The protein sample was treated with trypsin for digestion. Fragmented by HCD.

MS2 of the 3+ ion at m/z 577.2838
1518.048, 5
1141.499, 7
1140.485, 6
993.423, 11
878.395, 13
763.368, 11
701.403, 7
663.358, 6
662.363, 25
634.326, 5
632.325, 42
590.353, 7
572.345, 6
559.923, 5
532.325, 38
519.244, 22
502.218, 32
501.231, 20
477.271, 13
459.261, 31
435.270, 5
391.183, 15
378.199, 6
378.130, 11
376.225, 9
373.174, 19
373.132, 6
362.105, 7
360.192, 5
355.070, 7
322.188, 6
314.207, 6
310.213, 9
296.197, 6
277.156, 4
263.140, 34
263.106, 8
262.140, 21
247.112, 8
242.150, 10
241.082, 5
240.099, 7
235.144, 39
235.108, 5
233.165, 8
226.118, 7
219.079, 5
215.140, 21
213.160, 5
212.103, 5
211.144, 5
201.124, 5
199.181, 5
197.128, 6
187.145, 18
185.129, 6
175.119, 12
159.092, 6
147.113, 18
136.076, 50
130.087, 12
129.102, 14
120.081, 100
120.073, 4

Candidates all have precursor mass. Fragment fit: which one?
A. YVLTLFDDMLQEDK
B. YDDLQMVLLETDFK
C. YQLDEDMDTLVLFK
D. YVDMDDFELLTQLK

Best fit: A
b and y ion matches: 13 for A, 1 for B, 2 for C and 2 for D.

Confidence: 0.99
Peak assignments:
- 120.081: immonium F
- 136.076: immonium Y
- 632.325: y5
- 235.144: a2
- 263.140: b2
- 502.218: y4-NH3
- 459.261: b4-H2O
- 519.244: y4
- 262.140: y2
- 215.140: internal LT
- 501.231: y4-H2O
- 373.174: y3-H2O
- 187.145: internal LT-CO
- 147.113: y1
- 391.183: y3
- 129.102: y1-H2O
- 878.395: y7
- 477.271: b4
- 130.087: y1-NH3
- 993.423: y8
- 378.130: internal FDD
- 763.368: y6
- 242.150: internal LQ
- 376.225: b3
- 263.106: internal FD
- 590.353: b5
- 362.105: internal DDM
- 1140.485: y9
- 197.128: internal LT-H2O
- 572.345: b5-H2O
- 296.197: internal VLT-H2O
- 314.207: internal VLT
- 235.108: internal FD-CO
- 213.160: internal VL